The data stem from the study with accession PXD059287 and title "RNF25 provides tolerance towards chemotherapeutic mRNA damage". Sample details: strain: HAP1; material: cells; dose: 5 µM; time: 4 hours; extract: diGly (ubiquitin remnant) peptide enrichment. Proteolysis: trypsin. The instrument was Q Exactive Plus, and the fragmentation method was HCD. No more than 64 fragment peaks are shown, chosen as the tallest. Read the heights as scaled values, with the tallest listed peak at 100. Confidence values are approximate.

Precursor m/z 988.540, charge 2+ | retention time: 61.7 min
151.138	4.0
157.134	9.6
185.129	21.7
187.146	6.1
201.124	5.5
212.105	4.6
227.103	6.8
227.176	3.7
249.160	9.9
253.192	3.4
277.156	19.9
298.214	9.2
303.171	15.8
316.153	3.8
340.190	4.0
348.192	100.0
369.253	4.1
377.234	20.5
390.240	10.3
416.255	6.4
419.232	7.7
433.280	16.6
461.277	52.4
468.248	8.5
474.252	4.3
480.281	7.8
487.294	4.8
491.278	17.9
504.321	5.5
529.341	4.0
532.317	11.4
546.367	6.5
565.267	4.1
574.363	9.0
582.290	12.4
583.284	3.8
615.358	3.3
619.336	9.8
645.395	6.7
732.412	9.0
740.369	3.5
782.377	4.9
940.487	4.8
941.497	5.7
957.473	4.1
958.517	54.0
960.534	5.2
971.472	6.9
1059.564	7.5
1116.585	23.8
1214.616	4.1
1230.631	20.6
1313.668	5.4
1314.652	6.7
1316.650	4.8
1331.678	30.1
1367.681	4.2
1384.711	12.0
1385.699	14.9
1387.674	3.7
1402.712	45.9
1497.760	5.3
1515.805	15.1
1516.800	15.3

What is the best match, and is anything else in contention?
ALYLIATNGTPELQNPEK[+4.0251]
Certainty: confident, 99%
Close rivals: none

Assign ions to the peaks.
b3 = 348.192, y8 = 958.517, b4 = 461.277, y13 = 1402.712, y12 = 1331.678, y10 = 1116.585, b2 = 185.129, y11 = 1230.631, y3 = 377.234, internal LY = 277.156, y4 = 491.278, a4 = 433.280, y14 13C = 1516.800, y14 = 1515.805, y13-17 = 1385.699, internal PELQN = 582.290, y13-18 = 1384.711, internal LYL = 390.240, internal LY-28 = 249.160, y5 = 619.336, a2 = 157.134, internal LIA = 298.214, b5 = 574.363, internal PELQ = 468.248, y9 = 1059.564, internal PE = 227.103, b6 = 645.395, y12-17 = 1314.652, a5 = 546.367, y8-17 = 941.497, y12-18 = 1313.668, internal NP = 212.105, y4-17 = 474.252, y1 = 151.138, internal PEL = 340.190, internal LI = 227.176

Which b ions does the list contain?
b2, b3, b4, b5 and b6.

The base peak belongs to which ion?
For m/z 348.192, the assignment is b3: the first 3 residues (ALY), charge 1+.

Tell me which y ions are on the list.
y1, y3, y4, y5, y8, y9, y10, y11, y12, y13 and y14.